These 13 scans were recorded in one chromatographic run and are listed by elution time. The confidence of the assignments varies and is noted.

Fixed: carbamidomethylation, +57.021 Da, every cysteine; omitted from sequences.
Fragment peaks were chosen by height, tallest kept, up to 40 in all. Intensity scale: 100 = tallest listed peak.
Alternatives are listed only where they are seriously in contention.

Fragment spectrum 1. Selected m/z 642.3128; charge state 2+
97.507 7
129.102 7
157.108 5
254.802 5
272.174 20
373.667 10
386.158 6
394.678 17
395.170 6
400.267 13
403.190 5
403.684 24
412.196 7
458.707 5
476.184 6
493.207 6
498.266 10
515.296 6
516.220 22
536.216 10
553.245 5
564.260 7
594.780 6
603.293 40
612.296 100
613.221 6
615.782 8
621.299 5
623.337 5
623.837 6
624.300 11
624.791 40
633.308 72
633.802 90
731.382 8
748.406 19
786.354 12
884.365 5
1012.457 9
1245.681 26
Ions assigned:
y2: 272.174
y3: 400.267
y4: 553.245
y6++: 412.196
b6: 731.382
b7: 884.365
b8: 1012.457
y1-H2O: 157.108
y4-NH3: 536.216
y6-H2O++: 403.190
y6-NH3++: 403.684
prec-H2O++: 633.308
prec-NH3++: 633.802
Assignment: FALENRDKPR + a calcium ion in place of two protons (+37.947 Da) (site open)
Reliability: 40%
Precursor neutral mass: 1282.611 Da

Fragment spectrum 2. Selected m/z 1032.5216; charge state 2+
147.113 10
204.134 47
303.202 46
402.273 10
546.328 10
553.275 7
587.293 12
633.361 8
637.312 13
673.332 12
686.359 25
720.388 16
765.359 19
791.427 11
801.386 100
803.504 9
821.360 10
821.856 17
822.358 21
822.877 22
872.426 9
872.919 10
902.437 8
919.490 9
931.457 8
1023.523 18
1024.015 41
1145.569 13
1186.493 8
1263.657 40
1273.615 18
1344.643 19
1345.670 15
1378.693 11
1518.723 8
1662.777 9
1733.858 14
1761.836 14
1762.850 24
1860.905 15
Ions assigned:
y1: 147.113
y2: 204.134
y3: 303.202
y4: 402.273
y6: 546.328
y7: 633.361
y8: 720.388
y9: 791.427
y11: 919.490
y15: 1263.657
y16: 1378.693
b6: 587.293
b7: 686.359
b8: 801.386
b9: 902.437
b12: 1145.569
b14: 1273.615
b14++: 637.312
b15: 1344.643
b17: 1518.723
b19: 1662.777
b20: 1761.836
b21: 1860.905
b19-H2O++: 822.877
b20-H2O++: 872.426
b20-NH3++: 872.919
prec-H2O++: 1023.523
prec-NH3++: 1024.015
b20 iso1: 1762.850
Assignment: NSGATRVN(deam)TATAGAASSGSVVGK
Reliability: 99%
PTMs: deamidation on N8; Calculated mass: 2063.0243 Da; Precursor neutral mass: 2063.029 Da; Order taken from the database: N1-R6, A10-A12, G13-A14, G18-S19

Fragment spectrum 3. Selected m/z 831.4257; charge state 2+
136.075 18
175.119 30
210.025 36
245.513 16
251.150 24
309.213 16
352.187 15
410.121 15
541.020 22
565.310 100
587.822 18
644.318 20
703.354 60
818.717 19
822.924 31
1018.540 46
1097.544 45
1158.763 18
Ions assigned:
y1: 175.119
y4: 565.310
y8: 1018.540
y9++: 587.822
b5: 644.318
b9: 1097.544
Imm-Y: 136.075
Assignment: MLNERPLQN(deam)QYVR
Reliability: 75%
Precursor neutral mass: 1660.837 Da

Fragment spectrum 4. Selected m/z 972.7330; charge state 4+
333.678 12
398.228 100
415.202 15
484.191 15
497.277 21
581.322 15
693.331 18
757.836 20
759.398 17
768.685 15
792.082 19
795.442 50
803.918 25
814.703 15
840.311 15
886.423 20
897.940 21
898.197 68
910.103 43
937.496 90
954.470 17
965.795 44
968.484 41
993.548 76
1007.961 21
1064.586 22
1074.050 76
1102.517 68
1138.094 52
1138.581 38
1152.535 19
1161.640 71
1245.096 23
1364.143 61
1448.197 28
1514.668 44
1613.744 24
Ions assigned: no ion series assigned
Assignment: no confident match
Precursor neutral mass: 3886.903 Da

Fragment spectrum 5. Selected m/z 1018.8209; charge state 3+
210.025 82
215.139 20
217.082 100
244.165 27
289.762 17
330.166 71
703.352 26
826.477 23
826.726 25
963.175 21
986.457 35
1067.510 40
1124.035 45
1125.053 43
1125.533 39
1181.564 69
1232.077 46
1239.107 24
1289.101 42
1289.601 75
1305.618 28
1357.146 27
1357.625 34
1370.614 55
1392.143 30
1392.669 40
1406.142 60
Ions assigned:
y2: 244.165
y19++: 1125.053
y20++: 1181.564
y21++: 1239.107
y22++: 1289.601
b2: 217.082
b3: 330.166
b10: 1125.533
b22++: 1289.101
b23++: 1370.614
b24++: 1406.142
b16-H2O++: 986.457
Assignment: SELFTDIYVGEQYEHRTTQGTVYAKP with a sodium ion in place of a proton (+21.982 Da); the site is not settled
Reliability: 40%
Precursor neutral mass: 3053.441 Da

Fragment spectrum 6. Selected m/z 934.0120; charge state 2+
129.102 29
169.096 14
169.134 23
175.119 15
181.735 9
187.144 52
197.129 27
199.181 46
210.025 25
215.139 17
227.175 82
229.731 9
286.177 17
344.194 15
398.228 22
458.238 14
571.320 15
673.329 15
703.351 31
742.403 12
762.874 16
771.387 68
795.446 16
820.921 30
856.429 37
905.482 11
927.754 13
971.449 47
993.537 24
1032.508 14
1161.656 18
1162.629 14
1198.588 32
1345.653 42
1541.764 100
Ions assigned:
y1: 175.119
y7: 856.429
y8: 971.449
y10: 1198.588
y11: 1345.653
y11++: 673.329
y13: 1541.764
y13++: 771.387
y14++: 820.921
b2: 227.175
y13-NH3++: 762.874
a2: 199.181
VP-CO internal: 169.134
VP internal: 197.129
PVF internal: 344.194
PVFN internal: 458.238
PVFNL internal: 571.320
Assignment: IIVPVFNLN(deam)NEVTHTR
Reliability: 90%
PTMs: deamidation on N9; Calculated mass: 1865.9999 Da; Precursor neutral mass: 1866.009 Da; Order taken from the database: P4-V5, N7-L8, N10-T15

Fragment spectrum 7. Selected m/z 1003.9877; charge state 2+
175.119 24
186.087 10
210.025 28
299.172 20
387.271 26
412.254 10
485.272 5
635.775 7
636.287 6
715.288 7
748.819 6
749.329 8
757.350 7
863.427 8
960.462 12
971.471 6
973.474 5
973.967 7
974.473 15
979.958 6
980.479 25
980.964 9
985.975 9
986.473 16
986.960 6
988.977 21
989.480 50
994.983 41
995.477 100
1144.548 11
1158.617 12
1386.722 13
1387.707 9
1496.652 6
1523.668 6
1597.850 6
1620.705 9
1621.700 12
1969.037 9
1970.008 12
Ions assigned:
y1: 175.119
y3: 387.271
y13: 1496.652
b2: 186.087
b3: 299.172
b4: 412.254
b9: 960.462
b15: 1620.705
y4-NH3: 485.272
y10-NH3: 1144.548
prec-H2O++: 994.983
prec-NH3++: 995.477
b15 iso1: 1621.700
Assignment: ANILVPEANSSWQGDVIR plus a potassium ion in place of a proton (+37.956 Da), site not determined
Reliability: 40%
Precursor neutral mass: 2005.961 Da

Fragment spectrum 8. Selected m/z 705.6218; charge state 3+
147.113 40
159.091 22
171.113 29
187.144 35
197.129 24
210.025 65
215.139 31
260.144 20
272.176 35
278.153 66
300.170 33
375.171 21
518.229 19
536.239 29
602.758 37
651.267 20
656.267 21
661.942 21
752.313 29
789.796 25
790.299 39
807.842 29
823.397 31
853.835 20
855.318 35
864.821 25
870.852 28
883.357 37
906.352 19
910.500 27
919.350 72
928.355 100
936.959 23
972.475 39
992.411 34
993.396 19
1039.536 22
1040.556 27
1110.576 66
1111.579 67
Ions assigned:
y1: 147.113
y2: 278.153
y4: 536.239
y5: 651.267
y6: 752.313
y7: 883.357
y14++: 870.852
y15++: 928.355
y16++: 992.411
y16+++: 661.942
b2: 260.144
b3: 375.171
b13++: 790.299
b15++: 919.350
y4-H2O: 518.229
GI internal: 171.113
Assignment: MKDFMLEEGIMTDEEMK with a calcium ion in place of two protons (+37.947 Da); the site is not settled
Reliability: 90%
Precursor neutral mass: 2113.844 Da

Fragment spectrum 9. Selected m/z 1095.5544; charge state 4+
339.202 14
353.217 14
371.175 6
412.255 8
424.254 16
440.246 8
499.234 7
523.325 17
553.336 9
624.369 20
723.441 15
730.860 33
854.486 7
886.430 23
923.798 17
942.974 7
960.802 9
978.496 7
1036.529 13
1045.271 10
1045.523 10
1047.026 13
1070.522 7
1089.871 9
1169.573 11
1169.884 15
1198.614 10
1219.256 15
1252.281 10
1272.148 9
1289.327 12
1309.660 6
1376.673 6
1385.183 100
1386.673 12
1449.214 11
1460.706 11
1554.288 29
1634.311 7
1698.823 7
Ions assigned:
y11: 1460.706
y11++: 730.860
y14++: 886.430
y15++: 942.974
y16++: 978.496
y17++: 1047.026
y20++: 1198.614
y21++: 1272.148
y23++: 1385.183
y23+++: 923.798
y24++: 1449.214
y26++: 1554.288
y26+++: 1036.529
y27++: 1634.311
y27+++: 1089.871
b5: 440.246
b6: 553.336
b7: 624.369
b8: 723.441
b9: 854.486
y23-NH3++: 1376.673
a5: 412.255
PLQ internal: 339.202
PAAL internal: 353.217
CPL internal: 371.175
PAALA internal: 424.254
QCPL internal: 499.234
PAALAV internal: 523.325
Assignment: VTPAALAVMQQCPLQPEFGFVHALPVDSRDEILQEWER selected as M+2
Reliability: 85%
PTMs: only the fixed ones; Calculated mass: 4376.1722 Da; Precursor neutral mass: 4378.188 Da (M+2 peak); Order taken from the database: V1-A5, P13-L14, P16-E17, G19-V21, P25-D27, S28-R38

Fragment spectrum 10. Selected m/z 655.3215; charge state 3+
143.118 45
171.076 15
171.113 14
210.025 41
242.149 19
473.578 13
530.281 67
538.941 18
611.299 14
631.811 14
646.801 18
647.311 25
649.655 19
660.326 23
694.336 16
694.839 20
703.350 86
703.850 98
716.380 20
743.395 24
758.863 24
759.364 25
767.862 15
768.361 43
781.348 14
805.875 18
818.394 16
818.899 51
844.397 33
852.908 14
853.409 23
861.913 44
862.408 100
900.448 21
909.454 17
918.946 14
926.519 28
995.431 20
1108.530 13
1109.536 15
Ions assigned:
y8: 781.348
y10: 995.431
y11: 1108.530
b3: 242.149
y2-H2O: 171.113
y9-H2O: 862.408
prec-NH3+++: 649.655
y11 iso1: 1109.536
Assignment: AGLSTEPTVLDVPAISADGI plus a calcium ion in place of two protons (+37.947 Da), site not determined
Reliability: 40%
Precursor neutral mass: 1962.943 Da

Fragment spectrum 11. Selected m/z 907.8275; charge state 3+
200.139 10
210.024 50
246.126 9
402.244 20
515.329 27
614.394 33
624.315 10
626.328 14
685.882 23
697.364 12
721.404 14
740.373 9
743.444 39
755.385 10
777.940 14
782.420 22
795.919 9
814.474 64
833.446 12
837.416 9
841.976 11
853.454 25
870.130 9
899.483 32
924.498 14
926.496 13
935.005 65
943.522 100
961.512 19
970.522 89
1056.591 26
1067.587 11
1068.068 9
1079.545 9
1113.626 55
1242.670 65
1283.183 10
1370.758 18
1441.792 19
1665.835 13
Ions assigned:
y3: 402.244
y4: 515.329
y5: 614.394
y6: 743.444
y7: 814.474
y8: 943.522
y9: 1056.591
y10: 1113.626
y11: 1242.670
y12: 1370.758
y12++: 685.882
y13: 1441.792
y13++: 721.404
y14++: 777.940
y15++: 841.976
y16++: 899.483
y17++: 935.005
y18++: 970.522
y23++: 1283.183
b7: 782.420
b8: 853.454
b9: 924.498
b16: 1665.835
b16++: 833.446
y8-NH3: 926.496
y18-H2O++: 961.512
b15-H2O++: 795.919
KA internal: 200.139
Assignment: GVE(-h2o)LCLKAADQLAKEGIEAEVINLR
Reliability: 40%
Precursor neutral mass: 2720.461 Da

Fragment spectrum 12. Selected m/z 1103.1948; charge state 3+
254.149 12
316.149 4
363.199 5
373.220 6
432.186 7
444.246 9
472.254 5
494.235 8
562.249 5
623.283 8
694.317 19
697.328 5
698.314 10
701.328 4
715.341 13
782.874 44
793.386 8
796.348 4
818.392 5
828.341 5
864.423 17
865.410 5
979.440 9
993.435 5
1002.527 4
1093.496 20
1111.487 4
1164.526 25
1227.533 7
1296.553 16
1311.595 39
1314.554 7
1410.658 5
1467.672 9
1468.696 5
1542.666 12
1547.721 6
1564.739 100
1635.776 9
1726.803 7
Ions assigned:
y3: 363.199
y4: 494.235
y5: 623.283
y6: 694.317
y7: 793.386
y8: 864.423
y9: 979.440
y10: 1093.496
y11: 1164.526
y12: 1311.595
y13: 1410.658
y14: 1467.672
b4: 432.186
b7: 715.341
b9: 993.435
b11: 1227.533
b12: 1314.554
b14: 1542.666
b16: 1726.803
b7-H2O: 697.328
b12-H2O: 1296.553
SVE internal: 316.149
PSVYD internal: 562.249
Assignment: WSASPSVYDYASVELAP(ox)GVFANDAVAEMSTR selected as M+1
Reliability: 80%
Precursor neutral mass: 3306.563 Da (M+1 peak)

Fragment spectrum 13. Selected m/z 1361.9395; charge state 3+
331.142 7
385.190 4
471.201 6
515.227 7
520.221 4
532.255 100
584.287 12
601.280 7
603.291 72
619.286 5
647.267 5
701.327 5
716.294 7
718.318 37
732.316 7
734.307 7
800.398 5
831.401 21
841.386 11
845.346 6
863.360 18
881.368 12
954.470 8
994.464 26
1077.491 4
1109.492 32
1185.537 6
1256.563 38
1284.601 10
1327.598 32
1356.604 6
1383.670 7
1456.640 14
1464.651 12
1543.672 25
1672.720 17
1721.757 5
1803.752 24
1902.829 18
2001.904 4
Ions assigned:
y4: 532.255
y5: 603.291
y6: 718.318
y7: 831.401
y8: 994.464
y9: 1109.492
y10: 1256.563
y11: 1327.598
y12: 1456.640
y13: 1543.672
y14: 1672.720
b6: 647.267
b7: 734.307
b8: 881.368
b10: 1077.491
b13: 1464.651
b16: 1721.757
y4-NH3: 515.227
b4-H2O: 385.190
b7-H2O: 716.294
b8-H2O: 863.360
CAV internal: 331.142
PVCN internal: 471.201
PVCNI internal: 584.287
Assignment: AMTVDESFPVCNIGAEICAVVM(ox)ESEAFDYLDAPMER selected as M+1
Reliability: 90%
PTMs: oxidation on M22; Calculated mass: 4081.7764 Da; Precursor neutral mass: 4082.797 Da (M+1 peak); Order taken from the database: A1-E6, P9-V10, C11-I13, G14-E16, I17-M22, P33-R36

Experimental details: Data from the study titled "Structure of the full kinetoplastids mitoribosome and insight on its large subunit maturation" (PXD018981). Species in the dataset: Leishmania tarentolae and Trypanosoma cruzi cruzi. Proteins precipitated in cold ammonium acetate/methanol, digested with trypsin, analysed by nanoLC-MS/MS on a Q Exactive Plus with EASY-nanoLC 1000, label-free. Cleaved with trypsin.